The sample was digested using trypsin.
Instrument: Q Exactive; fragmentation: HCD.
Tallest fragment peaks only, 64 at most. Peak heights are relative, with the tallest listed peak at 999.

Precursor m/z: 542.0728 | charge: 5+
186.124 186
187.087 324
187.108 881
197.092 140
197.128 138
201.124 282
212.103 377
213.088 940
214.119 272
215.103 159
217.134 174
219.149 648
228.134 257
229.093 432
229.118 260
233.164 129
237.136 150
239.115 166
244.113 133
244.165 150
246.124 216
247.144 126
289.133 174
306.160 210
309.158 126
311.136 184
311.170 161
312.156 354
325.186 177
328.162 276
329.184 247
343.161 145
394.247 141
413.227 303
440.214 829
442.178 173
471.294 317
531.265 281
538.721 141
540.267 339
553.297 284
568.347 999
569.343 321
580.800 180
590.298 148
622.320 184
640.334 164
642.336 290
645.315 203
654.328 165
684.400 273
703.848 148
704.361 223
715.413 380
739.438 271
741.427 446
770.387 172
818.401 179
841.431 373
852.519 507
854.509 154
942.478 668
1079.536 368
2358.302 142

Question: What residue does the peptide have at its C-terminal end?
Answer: R (arginine).

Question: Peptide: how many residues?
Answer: It has 23 residues.

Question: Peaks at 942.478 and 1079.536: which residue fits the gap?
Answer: They sit 137.058 apart, and that matches histidine (H) (residue mass 137.059).

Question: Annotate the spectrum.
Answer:
mz,ion
213.088,b2
311.170,internal QIS-H2O
312.156,b3
328.162,internal VNN
329.184,internal QIS
343.161,internal DVQ
413.227,y3
440.214,b4
531.265,y9-H2O^2
540.267,y9^2
553.297,b5
580.800,y10-H2O^2
622.320,b6-H2O
640.334,b6
642.336,y5
645.315,y11-H2O^2
654.328,y11^2
770.387,y6
841.431,y7
942.478,y8
1079.536,y9

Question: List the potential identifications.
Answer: PDVQISWFVNNVEVHTAQTQTHR
P(correct): 99%